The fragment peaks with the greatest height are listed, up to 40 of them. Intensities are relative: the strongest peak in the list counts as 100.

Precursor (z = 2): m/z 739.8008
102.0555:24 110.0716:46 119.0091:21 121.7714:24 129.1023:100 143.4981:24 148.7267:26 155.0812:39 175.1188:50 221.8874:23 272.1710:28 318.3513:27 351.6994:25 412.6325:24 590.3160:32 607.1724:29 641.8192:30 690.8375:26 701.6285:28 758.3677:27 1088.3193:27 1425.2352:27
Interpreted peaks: none made
Sequence: not identified
Measured neutral mass: 1477.587 Da

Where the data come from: Organism(s): Homo sapiens. MS/MS acquired on Q Exactive HF.